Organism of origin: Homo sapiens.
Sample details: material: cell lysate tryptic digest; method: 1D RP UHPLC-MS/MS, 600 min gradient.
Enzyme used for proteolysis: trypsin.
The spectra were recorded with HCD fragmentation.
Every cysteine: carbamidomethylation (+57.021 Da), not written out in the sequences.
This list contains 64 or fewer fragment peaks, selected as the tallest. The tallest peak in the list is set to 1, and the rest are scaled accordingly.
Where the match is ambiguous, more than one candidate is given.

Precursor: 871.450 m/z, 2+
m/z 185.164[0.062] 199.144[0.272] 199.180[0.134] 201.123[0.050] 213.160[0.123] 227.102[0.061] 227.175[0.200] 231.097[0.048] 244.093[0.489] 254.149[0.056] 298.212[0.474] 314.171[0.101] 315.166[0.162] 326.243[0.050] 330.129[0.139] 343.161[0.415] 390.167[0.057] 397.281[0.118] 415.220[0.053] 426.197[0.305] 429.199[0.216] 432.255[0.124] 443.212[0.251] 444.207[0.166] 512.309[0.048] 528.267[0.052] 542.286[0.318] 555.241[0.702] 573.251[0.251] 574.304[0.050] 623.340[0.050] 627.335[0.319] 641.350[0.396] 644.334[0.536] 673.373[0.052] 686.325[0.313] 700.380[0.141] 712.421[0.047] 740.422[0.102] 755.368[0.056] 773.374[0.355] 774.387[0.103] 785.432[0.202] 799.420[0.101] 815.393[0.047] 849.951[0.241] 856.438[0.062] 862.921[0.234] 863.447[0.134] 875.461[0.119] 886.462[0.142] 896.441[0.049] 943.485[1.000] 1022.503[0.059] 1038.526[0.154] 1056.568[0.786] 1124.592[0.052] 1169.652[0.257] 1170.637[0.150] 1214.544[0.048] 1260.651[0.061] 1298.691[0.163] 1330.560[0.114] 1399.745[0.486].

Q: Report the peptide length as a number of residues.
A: Residue count: 15.

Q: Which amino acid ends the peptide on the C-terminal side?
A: K, lysine.

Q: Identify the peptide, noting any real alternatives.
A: [Carbamyl]-EAVTEILGIEPDREK (confident)

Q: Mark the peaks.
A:
- y3, 432.255
- y5, 644.334
- y6, 773.374
- y7, 886.462
- y8, 943.485
- y9, 1056.568
- y10, 1169.652
- y11, 1298.691
- y12, 1399.745
- y12++, 700.380
- y14++, 785.432
- b2, 244.093
- b3, 343.161
- b4, 444.207
- b5, 573.251
- b7, 799.420
- b8, 856.438
- y6-H2O, 755.368
- b4-H2O, 426.197
- b5-H2O, 555.241
- a3, 315.166
- internal IL-CO, 199.180
- internal VT, 201.123
- internal EP, 227.102
- internal IL, 227.175
- internal TE, 231.097
- internal ILGI, 397.281

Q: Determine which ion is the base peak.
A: The annotation at m/z 943.485 is y8, which stands for the last 8 residues (GIEPDREK), charge 1+.

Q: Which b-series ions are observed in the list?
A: b2, b3, b4, b5, b7 and b8.